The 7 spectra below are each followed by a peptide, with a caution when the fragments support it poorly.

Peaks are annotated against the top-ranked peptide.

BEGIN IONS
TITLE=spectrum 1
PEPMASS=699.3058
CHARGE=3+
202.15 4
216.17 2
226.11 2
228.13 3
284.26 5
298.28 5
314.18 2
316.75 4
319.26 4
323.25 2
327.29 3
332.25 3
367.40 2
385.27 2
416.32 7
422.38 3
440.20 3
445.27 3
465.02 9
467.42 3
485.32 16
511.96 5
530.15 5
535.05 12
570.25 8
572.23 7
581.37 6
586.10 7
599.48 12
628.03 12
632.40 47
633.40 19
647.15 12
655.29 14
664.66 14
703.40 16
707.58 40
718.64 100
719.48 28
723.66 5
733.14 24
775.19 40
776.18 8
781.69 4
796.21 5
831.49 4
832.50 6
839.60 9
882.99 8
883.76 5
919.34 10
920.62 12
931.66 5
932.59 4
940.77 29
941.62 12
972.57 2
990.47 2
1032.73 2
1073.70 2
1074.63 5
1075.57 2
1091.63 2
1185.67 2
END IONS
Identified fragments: 319.26 y3+ +GSR, 632.40 y6+ +PSE, 316.75 y6++, 703.40 y7+ +A, 832.50 y8+ +E, 919.34 y9+ +S, 990.47 y10+ +A, 1091.63 y11+ +T, 707.58 y14++ +PPQ, 839.60 y16++ +E(na)L, 882.99 y17++ +S, 940.77 y18++ +D, 332.25 b3+ +SED, 570.25 b5+ +SE(na), 733.14 b14++, 314.18 b3-H2O+, 655.29 a6+, 633.40 y6+ isotope
Rank 1: SEDSELPPQTASEAPSEGSR with a sodium ion in place of a proton (+21.982 Da) (unlocalised) - fairly high
Source protein: SH3 and PX domain-containing protein 2A (SH3PXD2A, Q5TCZ1)

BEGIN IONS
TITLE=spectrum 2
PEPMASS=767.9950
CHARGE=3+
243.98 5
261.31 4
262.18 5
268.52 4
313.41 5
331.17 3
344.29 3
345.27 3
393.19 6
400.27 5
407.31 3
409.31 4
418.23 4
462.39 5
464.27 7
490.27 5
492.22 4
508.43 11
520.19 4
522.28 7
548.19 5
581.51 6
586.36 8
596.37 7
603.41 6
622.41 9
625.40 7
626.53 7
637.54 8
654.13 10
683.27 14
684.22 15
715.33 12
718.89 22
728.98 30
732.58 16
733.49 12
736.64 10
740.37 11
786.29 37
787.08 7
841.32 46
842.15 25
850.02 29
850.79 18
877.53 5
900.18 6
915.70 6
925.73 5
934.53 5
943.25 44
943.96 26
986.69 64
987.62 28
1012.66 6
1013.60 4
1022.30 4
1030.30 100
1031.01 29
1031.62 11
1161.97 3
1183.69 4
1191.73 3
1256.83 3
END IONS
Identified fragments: 683.27 y5+, 740.37 y6+ +G, 1183.69 y10+, 728.98 y13++ +SDA, 786.29 y14++ +N, 850.02 y15++ +Q, 943.25 y16++ +W, 986.69 y17++ +S, 1030.30 y18++ +S, 243.98 b2+ +DQ, 331.17 b3+ +S, 418.23 b4+ +S, 732.58 b13++, 715.33 b6-NH3+, 841.32 y15-H2O++ or y15-NH3++
Rank 1: DQSSWQNSDASQEVGGH(cam)QER - very low; DQSSWQNSDASQEVGGHQE(cam)R - very low; DQSSWQNSD(cam)ASQEVGGHQER - very low; DQSSWQNSDASQE(cam)VGGHQER - very low
Same sequence; the site is what is uncertain.

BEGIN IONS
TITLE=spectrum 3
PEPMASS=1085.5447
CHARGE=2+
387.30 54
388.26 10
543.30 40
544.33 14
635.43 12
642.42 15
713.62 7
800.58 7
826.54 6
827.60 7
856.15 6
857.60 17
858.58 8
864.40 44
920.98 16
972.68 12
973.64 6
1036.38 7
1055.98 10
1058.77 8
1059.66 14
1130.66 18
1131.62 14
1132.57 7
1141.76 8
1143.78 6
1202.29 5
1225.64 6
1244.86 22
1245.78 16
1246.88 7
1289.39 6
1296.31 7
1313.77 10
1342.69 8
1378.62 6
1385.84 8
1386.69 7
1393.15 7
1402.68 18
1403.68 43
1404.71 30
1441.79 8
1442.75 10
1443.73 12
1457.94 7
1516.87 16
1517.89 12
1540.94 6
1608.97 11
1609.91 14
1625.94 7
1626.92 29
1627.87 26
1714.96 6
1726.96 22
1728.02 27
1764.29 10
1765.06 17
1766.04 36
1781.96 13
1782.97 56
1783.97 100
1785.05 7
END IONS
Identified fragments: 387.30 y3+ +PDR, 543.30 y5+ +GV, 642.42 y6+ +V, 713.62 y7+ +A, 800.58 y8+ +S, 857.60 y9+ +G, 972.68 y10+ +N(deam), 1059.66 y11+ +S, 1130.66 y12+ +A, 1244.86 y13+ +N, 1404.71 y14+ +C(cam), 1728.02 y17+ +PIL, 864.40 y17++, 920.98 y18++ +L, 1313.77 b12+, 1457.94 b14+ +GS, 1783.97 b18+, 635.43 b6-H2O+, 1609.91 b16-H2O+, 1766.04 b18-H2O+, 388.26 y3+ isotope, 544.33 y5+ isotope, 858.58 y9+ isotope, 973.64 y10+ isotope, 1131.62 y12+ isotope, 1245.78 y13+ isotope, 1785.05 b18+ isotope
Rank 1: EISLPILC(cam)NASN(deam)GSAVGVPDR - high
Modified residues: carbamidomethylation on C8 and deamidation on N12
Error: +0.6 ppm
Source protein: SH3 and PX domain-containing protein 2A (SH3PXD2A, Q5TCZ1)

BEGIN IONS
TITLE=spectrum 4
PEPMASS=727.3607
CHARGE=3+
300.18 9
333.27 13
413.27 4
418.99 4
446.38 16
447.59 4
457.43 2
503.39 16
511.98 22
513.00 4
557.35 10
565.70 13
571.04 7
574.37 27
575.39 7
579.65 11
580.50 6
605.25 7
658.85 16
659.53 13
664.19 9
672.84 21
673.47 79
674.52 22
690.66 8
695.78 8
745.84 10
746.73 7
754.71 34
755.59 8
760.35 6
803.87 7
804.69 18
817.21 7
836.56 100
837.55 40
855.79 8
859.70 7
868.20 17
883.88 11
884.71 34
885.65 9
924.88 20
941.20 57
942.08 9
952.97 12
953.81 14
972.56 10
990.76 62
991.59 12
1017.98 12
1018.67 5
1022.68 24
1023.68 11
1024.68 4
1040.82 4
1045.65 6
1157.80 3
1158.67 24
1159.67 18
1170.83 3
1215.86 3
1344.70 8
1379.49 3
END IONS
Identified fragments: 333.27 y3+ +GEK, 446.38 y4+ +I, 574.37 y5+ +Q, 673.47 y6+ +V, 836.56 y7+ +Y, 418.99 y7++, 1022.68 y8+ +W, 511.98 y8++, 884.71 y15++, 941.20 y16++ +I, 990.76 y17++ +V, 300.18 b3+ +AEV, 413.27 b4+ +I, 972.56 b10+, 1158.67 b11+ +W, 1344.70 b12+ +W, 672.84 b12++, 754.71 b13++ +Y, 803.87 b14++ +V, 868.20 b15++ +Q, 924.88 b16++ +I, 952.97 b17++ +G, 1017.98 b18++ +E, 557.35 y5-NH3+, 571.04 b11-H2O++, 575.39 y5+ isotope, 674.52 y6+ isotope, 837.55 y7+ isotope, 1023.68 y8+ isotope, 1159.67 b11+ isotope
Rank 1: AEVIDKN(deam)SGGWWYVQIGEK - fairly high
Modified residues: deamidation on N7
Error: +0.8 ppm
Source protein: SH3 and PX domain-containing protein 2A (SH3PXD2A, Q5TCZ1)

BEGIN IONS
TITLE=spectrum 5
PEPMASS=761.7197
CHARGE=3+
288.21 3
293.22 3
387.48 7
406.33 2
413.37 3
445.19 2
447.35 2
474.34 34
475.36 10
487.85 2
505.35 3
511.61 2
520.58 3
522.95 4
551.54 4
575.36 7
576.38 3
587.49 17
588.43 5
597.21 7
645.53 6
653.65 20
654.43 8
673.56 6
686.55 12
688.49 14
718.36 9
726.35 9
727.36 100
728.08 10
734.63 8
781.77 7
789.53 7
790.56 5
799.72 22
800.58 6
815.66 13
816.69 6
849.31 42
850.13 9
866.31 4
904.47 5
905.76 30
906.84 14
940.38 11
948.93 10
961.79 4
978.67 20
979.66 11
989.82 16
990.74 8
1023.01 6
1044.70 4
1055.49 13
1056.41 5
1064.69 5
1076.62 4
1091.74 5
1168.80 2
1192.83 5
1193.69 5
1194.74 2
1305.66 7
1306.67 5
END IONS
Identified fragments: 387.48 y3+ +VIR, 474.34 y4+ +S, 587.49 y5+ +L, 686.55 y6+ +V, 815.66 y7+ +E, 978.67 y8+ +Y, 1091.74 y9+ +I, 447.35 b3+ +(fo)-DRF, 575.36 b4+ +Q, 688.49 b5+ +L, 904.47 b7+ +TD, 1064.69 b8+ +C(cam), 1305.66 b10+ +QI, 653.65 b10++, 799.72 b12++ +YE, 849.31 b13++ +V, 905.76 b14++ +L, 948.93 b15++ +S, 1055.49 b17++ +VI, 989.82 b16-H2O++, 475.36 y4+ isotope, 576.38 b4+ isotope, 588.43 y5+ isotope, 816.69 y7+ isotope, 979.66 y8+ isotope, 1306.67 b10+ isotope
Rank 1: (fo)-DRFQLTDC(cam)QIYEVLSVIR - medium

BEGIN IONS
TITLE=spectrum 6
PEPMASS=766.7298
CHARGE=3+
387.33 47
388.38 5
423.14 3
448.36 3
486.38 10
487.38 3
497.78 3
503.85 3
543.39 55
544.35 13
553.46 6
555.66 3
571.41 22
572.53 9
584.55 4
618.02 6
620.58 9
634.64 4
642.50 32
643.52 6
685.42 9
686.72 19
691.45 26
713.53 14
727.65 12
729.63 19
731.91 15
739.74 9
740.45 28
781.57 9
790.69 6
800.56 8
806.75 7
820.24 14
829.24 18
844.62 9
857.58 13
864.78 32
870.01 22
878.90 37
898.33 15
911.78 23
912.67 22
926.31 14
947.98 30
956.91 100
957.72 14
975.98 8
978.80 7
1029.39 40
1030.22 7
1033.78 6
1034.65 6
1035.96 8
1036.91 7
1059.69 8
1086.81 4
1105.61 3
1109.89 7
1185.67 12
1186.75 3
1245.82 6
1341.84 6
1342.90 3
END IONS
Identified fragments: 387.33 y3+ +PDR, 486.38 y4+ +V, 543.39 y5+ +G, 642.50 y6+ +V, 713.53 y7+ +A, 800.56 y8+ +S, 857.58 y9+ +G, 1059.69 y11+ +SN(deam), 864.78 y17++, 571.41 b5+, 781.57 b7+ +PI, 620.58 b11++, 829.24 b16++, 878.90 b17++ +V, 956.91 b19++ +GV, 553.46 b5-H2O+, 820.24 b16-H2O++, 388.38 y3+ isotope, 487.38 y4+ isotope, 544.35 y5+ isotope, 572.53 b5+ isotope, 643.52 y6+ isotope
Rank 1: KEISLPILC(cam)NASN(deam)GSAVGVPDR - fairly high
Modified residues: carbamidomethylation on C9 and deamidation on N13
Error: -0.4 ppm
Source protein: SH3 and PX domain-containing protein 2A (SH3PXD2A, Q5TCZ1)

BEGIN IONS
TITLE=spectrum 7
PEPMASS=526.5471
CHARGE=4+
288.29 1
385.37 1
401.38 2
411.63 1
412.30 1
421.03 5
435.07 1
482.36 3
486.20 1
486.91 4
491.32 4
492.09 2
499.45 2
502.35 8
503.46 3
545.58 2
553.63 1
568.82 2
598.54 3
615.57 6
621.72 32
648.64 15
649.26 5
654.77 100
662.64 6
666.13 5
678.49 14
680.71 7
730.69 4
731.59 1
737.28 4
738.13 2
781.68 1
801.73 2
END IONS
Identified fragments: 401.38 y3+ +LLR, 502.35 y4+ +T, 598.54 y10++, 662.64 y11++ +K, 621.72 y16+++, 654.77 y17+++ +V, 678.49 y18+++ +A, 680.71 b13++, 648.64 y17-H2O+++, 503.46 y4+ isotope
Rank 1: AAVGRPLDKH(cam)EGALETLLR - very low; AAVGRPLDKHE(cam)GALETLLR - very low; AAVGRPLDKHEGALE(cam)TLLR - very low; (cam)-AAVGRPLDKHEGALETLLR - very low
Same sequence; the site is what is uncertain.

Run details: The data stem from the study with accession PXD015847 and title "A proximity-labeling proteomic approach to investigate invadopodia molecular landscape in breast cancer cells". Sample source (organism): Homo sapiens. Enzymatic digestion was performed using trypsin. The spectra were recorded on LTQ Orbitrap Velos. Fragments were measured at unit resolution, so match them within 0.5 m/z.